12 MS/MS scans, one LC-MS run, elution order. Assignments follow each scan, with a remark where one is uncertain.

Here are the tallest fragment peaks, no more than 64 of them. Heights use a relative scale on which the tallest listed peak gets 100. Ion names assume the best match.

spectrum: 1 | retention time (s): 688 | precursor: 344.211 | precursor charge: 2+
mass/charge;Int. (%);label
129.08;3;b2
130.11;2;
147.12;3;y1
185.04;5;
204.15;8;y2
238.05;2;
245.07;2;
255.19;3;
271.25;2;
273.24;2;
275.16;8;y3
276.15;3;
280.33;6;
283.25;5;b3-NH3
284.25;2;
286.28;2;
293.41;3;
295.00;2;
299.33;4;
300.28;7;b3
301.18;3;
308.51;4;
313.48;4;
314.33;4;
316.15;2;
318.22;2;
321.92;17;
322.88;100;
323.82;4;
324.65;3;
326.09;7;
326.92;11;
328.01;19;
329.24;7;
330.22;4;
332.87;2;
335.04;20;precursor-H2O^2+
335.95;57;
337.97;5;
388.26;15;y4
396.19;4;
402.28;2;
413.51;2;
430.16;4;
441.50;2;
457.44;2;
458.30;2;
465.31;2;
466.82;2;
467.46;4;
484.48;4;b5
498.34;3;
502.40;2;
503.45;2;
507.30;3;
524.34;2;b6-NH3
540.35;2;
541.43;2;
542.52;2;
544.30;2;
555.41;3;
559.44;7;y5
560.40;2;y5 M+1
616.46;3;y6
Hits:
1. AGK[+43.0058]LAGK (85%)
2. none of these (15%)
Formula: C29H54N10O9; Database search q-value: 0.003; Protein: Small ribosomal subunit protein uS4 (rpsD, P21466)

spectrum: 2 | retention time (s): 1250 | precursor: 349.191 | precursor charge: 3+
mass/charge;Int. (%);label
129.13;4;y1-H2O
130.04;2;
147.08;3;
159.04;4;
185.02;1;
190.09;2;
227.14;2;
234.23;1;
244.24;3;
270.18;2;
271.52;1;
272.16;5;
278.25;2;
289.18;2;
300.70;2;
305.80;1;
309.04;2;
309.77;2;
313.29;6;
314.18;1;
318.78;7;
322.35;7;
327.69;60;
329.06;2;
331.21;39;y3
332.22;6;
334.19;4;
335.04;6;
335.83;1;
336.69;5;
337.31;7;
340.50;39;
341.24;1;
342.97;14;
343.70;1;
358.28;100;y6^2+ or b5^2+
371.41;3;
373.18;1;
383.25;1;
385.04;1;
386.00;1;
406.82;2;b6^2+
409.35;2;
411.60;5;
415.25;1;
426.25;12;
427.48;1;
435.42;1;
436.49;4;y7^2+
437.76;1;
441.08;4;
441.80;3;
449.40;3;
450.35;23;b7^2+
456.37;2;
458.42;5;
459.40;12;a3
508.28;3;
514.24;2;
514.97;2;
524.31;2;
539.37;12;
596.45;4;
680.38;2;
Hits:
1. [+43.0058]-MRRIDPSK (50%)
2. none of these (50%)

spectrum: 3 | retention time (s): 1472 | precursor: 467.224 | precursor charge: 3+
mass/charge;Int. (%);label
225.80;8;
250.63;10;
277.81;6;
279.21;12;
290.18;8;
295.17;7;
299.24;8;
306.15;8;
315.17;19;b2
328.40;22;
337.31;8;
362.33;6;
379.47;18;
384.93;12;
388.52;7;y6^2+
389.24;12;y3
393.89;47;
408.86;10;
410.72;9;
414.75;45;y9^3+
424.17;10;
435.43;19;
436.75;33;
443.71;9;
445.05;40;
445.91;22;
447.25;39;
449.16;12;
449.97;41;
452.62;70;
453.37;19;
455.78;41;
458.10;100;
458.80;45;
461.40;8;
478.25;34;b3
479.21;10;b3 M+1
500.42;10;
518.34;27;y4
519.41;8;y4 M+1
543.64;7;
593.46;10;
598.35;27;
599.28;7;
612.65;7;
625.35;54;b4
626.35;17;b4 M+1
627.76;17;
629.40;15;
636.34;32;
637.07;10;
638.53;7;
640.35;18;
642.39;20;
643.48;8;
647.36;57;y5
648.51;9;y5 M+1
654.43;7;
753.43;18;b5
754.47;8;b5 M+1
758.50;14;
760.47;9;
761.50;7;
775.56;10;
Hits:
1. [+43.0058]-DRYFQEENKK (70%)
2. none of these (30%)

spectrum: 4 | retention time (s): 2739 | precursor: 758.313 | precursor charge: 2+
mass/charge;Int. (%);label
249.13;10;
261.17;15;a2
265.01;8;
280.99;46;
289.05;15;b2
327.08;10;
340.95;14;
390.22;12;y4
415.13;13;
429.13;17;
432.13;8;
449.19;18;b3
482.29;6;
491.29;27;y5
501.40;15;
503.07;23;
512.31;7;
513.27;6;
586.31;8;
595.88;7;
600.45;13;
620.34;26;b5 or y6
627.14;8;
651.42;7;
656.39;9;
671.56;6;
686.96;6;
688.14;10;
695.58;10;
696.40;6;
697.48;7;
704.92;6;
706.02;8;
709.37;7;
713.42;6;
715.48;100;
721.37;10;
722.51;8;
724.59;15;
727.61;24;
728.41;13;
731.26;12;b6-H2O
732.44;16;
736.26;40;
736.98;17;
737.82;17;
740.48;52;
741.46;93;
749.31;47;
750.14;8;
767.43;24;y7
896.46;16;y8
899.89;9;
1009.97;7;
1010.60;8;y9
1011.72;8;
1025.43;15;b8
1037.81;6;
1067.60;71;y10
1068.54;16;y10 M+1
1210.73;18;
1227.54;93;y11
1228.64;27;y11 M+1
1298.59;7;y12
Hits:
1. [+57.0215]-C[+57.0215]AC[+57.0215]GNEFETGSVK (90%)
Formula: C60H94N18O24S2; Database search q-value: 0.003; Protein: Large ribosomal subunit protein bL31 (rpmE, Q03223)

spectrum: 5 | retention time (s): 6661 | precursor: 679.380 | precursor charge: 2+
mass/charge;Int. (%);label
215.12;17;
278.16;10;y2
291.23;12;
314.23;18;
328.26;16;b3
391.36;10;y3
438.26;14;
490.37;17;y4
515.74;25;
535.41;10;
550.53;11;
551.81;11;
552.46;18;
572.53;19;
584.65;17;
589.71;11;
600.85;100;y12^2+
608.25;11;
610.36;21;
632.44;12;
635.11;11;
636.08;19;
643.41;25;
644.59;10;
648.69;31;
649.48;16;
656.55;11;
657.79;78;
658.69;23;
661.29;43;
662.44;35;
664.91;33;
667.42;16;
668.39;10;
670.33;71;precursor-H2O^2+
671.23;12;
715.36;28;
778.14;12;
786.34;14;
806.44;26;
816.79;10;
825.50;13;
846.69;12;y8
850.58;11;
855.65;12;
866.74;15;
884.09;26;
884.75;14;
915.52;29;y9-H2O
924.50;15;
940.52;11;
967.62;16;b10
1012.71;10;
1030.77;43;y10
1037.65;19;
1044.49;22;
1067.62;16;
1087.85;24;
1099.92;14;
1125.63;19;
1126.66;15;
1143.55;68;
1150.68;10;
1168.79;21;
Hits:
1. [+43.0058]-NLGPSGVTVVIMK (85%)
2. none of these (15%)
Formula: C59H104N16O18S; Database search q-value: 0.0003; Protein: Phosphoserine aminotransferase (serC, P80862)

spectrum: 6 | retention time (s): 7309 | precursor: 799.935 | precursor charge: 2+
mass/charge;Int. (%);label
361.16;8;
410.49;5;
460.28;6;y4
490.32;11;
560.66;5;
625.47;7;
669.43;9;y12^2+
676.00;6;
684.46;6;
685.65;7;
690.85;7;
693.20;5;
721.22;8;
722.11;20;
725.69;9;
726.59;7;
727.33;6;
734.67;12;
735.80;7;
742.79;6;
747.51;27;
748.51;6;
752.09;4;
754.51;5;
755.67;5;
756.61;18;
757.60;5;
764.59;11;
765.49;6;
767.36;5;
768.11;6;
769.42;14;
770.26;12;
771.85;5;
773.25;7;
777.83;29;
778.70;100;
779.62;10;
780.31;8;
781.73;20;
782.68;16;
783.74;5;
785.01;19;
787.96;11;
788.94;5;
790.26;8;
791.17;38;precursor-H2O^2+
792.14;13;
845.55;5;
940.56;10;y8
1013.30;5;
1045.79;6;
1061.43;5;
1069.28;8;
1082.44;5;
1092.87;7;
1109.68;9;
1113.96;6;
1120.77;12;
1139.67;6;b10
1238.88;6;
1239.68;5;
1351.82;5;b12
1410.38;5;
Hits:
1. [+43.0058]-SMVAQVEHTIVITK (60%)
2. none of these (40%)

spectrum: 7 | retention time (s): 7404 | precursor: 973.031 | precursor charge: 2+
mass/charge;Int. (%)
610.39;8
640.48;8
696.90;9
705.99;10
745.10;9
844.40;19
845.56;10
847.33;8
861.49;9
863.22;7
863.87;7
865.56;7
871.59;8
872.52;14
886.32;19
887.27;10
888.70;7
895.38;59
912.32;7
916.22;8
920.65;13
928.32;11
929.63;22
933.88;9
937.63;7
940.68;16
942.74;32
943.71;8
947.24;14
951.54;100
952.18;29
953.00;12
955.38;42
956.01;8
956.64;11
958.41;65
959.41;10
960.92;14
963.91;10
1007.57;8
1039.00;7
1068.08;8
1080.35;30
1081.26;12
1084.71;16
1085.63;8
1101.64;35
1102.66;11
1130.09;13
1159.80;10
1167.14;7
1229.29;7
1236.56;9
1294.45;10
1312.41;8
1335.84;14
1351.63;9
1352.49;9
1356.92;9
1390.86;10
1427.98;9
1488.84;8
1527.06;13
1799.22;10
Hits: unknown

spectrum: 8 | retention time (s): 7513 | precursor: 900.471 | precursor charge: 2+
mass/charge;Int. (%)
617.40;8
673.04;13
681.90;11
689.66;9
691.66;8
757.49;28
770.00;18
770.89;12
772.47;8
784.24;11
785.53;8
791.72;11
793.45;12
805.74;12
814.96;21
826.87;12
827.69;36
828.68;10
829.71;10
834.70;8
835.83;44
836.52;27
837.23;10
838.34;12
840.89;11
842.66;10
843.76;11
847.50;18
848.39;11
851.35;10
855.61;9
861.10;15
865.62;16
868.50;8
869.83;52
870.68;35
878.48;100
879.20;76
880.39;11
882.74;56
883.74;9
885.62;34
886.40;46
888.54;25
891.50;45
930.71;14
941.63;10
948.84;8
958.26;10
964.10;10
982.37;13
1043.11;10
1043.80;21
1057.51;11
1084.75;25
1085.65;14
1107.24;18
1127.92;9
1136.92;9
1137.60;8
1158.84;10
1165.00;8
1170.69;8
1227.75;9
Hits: no reliable match

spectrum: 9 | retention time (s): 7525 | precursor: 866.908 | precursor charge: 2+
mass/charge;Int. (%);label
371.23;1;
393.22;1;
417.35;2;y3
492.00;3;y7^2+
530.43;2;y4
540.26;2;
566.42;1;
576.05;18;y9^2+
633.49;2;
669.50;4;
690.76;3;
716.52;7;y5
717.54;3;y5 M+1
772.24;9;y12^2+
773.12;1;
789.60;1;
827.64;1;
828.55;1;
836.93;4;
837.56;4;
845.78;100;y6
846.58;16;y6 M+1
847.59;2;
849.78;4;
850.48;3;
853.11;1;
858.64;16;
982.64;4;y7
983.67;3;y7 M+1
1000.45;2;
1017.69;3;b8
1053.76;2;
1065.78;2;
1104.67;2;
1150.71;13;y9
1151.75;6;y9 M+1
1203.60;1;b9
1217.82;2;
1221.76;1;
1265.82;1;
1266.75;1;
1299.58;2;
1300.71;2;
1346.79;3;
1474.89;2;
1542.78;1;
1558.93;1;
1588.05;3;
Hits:
1. [+43.0058]-FYNDPAHEWILER (85%)
2. none of these (15%)
Formula: C80H109N21O23; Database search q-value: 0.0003; Protein: 5-deoxy-glucuronate isomerase (iolB, P42413)

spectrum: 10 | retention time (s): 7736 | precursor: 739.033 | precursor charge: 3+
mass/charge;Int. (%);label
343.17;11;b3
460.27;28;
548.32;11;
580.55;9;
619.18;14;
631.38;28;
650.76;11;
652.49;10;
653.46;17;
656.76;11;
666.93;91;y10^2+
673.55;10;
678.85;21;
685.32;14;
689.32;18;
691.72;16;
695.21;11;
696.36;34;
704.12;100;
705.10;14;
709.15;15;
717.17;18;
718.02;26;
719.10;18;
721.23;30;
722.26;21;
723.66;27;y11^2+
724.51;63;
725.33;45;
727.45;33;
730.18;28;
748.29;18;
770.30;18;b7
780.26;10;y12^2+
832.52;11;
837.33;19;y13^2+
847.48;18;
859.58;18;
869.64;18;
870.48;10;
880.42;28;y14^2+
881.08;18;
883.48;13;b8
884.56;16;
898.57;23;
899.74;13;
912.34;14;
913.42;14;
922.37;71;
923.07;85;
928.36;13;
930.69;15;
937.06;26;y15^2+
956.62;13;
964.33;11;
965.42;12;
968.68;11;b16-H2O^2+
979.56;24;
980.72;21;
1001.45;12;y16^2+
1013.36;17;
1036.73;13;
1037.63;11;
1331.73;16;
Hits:
1. [+43.0058]-GIEISNLLPEQRM[+15.9949]QERGW (80%)
2. none of these (20%)

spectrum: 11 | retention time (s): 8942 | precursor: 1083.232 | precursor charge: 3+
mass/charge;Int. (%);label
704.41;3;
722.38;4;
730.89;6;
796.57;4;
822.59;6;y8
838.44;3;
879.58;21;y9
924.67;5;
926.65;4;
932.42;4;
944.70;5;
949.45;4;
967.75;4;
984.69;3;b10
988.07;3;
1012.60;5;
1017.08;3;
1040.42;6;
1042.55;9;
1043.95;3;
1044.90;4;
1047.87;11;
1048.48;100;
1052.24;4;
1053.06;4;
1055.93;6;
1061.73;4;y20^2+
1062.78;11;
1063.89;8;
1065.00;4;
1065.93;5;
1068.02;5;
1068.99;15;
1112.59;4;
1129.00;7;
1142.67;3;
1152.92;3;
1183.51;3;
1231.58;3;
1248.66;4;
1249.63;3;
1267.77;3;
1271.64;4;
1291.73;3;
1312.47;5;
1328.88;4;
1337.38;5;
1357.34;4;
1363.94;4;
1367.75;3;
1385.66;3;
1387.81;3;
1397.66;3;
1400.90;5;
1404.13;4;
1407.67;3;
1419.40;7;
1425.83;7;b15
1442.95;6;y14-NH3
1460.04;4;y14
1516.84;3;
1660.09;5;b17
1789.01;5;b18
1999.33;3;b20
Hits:
1. GLAGLSEEQVAASVIAYEPIWAIGTGK[+43.0058]SSTAK (35%)
2. none of these (65%)

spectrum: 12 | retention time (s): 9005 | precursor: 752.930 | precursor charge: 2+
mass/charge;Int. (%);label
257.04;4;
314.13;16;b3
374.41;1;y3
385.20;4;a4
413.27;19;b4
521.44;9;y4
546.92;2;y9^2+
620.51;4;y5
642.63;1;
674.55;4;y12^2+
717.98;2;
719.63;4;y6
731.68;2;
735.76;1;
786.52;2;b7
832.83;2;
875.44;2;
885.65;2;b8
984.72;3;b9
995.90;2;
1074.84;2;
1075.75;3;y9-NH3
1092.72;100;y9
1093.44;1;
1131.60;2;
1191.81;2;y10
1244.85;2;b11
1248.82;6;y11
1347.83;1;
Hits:
1. [+43.0058]-NVGVPYIVVFLNK (90%)
Formula: C72H113N17O18; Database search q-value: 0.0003; Protein: Elongation factor Tu (tuf, P33166)

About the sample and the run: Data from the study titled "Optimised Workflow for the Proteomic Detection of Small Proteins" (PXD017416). The biological source of the sample is Bacillus subtilis subsp. subtilis str. 168. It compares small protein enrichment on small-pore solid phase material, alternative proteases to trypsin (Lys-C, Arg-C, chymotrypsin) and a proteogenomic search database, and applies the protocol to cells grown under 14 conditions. Experimental condition: strain: 168 trp+; material: cells; extract: Lys-C digest; method: LTQ Orbitrap Elite, CID. Proteins were cut into peptides with trypsin. Fragmentation was done with CID. Fragment m/z values are accurate only to about 0.5.